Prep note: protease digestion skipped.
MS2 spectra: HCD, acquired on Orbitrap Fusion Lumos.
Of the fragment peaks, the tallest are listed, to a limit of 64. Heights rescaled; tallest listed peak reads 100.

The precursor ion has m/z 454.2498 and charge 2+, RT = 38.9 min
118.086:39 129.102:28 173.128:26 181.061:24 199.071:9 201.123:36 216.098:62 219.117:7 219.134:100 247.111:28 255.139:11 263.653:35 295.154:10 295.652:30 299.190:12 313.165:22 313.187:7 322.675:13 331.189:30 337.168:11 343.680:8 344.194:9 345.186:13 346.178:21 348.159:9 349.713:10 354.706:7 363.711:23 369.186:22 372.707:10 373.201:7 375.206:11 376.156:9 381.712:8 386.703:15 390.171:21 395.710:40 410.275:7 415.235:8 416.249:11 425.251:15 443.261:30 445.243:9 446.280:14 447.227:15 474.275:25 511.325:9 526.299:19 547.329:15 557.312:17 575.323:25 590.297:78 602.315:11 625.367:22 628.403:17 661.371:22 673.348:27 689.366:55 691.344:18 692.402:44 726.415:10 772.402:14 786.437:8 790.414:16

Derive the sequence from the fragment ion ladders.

With m/z 454.2498 and charge 2+, the precursor has a neutral mass of 906.485 Da.

y series, C-terminal residue first, counted from water plus a proton (19.018):
y1 118.086: +99.068 = V
y2 219.134: +101.048 = T
y? 692.402: +473.268 = a gap (residues unknown)
Between the last y ion and the whole peptide (MH+): 215.09 = tentatively N + T, or Q + S, order unknown

b ions, from the N-terminus, starting at a proton (1.007):
b2 216.098: +215.091 = tentatively N + T, or Q + S, order unknown
b3 344.194: +128.096 = K
b4 443.261: +99.067 = V
b5 590.297: +147.036 = M(+15.99)
b6 689.366: +99.069 = V
b7 790.414: +101.048 = T
(MH+ - H2O) less the final b ion: 99.07 = V

From these steps alone: [215.091 Da]KVM[Oxidation]VTV.

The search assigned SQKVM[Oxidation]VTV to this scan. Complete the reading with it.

215.091 Da is SQ, whose residues add up to 215.091.
Its calculated mass is 906.484 Da, and the precursor gives 906.485.

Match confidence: confident
Identified fragments:
118.086: y1
219.134: y2
692.402: y6
216.098: b2
344.194: b3
443.261: b4
590.297: b5
295.652: b5²⁺
689.366: b6
345.186: b6²⁺
790.414: b7
395.710: b7²⁺
201.123: y2-H2O
447.227: y4-H2O
628.403: y6-CH4SO
199.071: b2-NH3
425.251: b4-H2O
526.299: b5-CH4SO
625.367: b6-CH4SO
726.415: b7-CH4SO
772.402: b7-H2O
386.703: b7-H2O²⁺
661.371: a6
445.243: p-H2O²⁺
219.117: internal VM[Oxidation]-CO
247.111: internal VM[Oxidation]
346.178: internal VM[Oxidation]V
348.159: internal M[Oxidation]VT
375.206: internal KVM[Oxidation]
474.275: internal KVM[Oxidation]V